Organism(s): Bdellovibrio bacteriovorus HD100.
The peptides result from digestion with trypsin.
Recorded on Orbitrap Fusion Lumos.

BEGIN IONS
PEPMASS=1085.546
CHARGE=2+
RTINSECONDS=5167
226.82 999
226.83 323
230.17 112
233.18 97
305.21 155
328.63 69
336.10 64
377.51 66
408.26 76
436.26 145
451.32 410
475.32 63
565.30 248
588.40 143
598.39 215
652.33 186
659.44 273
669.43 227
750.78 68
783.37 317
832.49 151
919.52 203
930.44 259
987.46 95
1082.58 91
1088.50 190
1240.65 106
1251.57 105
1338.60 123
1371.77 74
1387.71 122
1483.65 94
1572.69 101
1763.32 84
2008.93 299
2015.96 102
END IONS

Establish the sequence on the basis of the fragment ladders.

The precursor m/z of 1085.546 at charge 2+ translates to a neutral mass of 2169.077 Da.

Here is the y series, read from the C-terminus and starting from water plus a proton (19.018):
y1 451.32: +432.30 = K(+304.21)
y2 598.39: +147.07 = F
y3 669.43: +71.04 = A
y4 832.49: +163.06 = Y
y5 919.52: +87.03 = S
y6 1082.58: +163.06 = Y
y8 1240.65: +158.07 = a gap that could be A + S, or G + T
y9 1387.71: +147.06 = F
End of the y ladder to MH+: 782.37 = a gap, left open

b-ion ladder, read starting at the N-terminus, from a single proton (1.007):
b1 436.26: +435.25 = M with the terminal +304.21
b2 565.30: +129.04 = E
b3 652.33: +87.03 = S
b4 783.37: +131.04 = M
b5 930.44: +147.07 = F
b6 987.46: +57.02 = G
b7 1088.50: +101.04 = T
b8 1251.57: +163.07 = Y
b9 1338.60: +87.03 = S
b11 1572.69: +234.09 = a gap that could be A + Y, or F + S
Last b -> MH+ - H2O (whole peptide): 579.38 = a gap that could be F + K(+304.21)

This spectrum was matched to [+304.2071]-MESMFGTYSYAFK[+304.2071], which has a computed mass of 2169.077 Da.

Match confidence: confident, 99%
Labelled peaks: intact tag = 305.21, a1 = 408.26, b1 = 436.26, y1 = 451.32, b2 = 565.30, y2 = 598.39, b3 = 652.33, y3 = 669.43, b4 = 783.37, y4 = 832.49, y5 = 919.52, b5 = 930.44, b6 = 987.46, y6 = 1082.58, b7 = 1088.50, y8 = 1240.65, b8 = 1251.57, b9 = 1338.60, y9 = 1387.71, b10-18 = 1483.65, b11 = 1572.69